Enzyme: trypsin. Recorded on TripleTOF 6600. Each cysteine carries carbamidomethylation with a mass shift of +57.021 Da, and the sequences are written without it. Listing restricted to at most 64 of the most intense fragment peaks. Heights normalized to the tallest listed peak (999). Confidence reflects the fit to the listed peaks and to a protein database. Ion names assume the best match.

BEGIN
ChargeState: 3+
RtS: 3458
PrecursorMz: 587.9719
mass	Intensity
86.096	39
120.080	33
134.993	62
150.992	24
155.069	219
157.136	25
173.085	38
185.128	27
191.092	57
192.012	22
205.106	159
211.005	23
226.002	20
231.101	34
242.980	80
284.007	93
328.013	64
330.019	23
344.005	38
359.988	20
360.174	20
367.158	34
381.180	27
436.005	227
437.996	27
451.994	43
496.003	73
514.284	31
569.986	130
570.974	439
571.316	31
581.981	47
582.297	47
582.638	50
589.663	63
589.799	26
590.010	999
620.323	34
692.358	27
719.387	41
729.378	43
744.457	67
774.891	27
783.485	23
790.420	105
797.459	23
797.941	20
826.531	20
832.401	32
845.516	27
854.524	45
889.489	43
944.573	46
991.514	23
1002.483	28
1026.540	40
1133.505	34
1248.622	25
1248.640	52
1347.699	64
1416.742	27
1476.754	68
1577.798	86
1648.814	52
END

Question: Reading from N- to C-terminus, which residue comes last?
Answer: R, that is, arginine.

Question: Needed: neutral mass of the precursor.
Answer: The calculation (m/z − 1.00728) × 3 returns 1760.894 Da.

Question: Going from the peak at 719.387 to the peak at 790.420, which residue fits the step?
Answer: The distance between the peaks is 71.033, which fits the residue mass of alanine (A), 71.037.

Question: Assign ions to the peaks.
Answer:
719.39,y6+
790.42,y7+ +A
889.49,y8+ +V
1248.64,y12+
1347.70,y13+ +V
1476.75,y14+ +E
1577.80,y15+ +T
1648.81,y16+ +A
185.13,b2+ +LA
514.28,b5+ +TEV
571.32,b6+ +G
157.14,a2+
581.98,prec-H2O+++
582.30,prec-NH3+++
86.10,L/I immonium

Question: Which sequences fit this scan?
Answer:
1. LATEVGNSTVAMGDLKR (prob. 90%)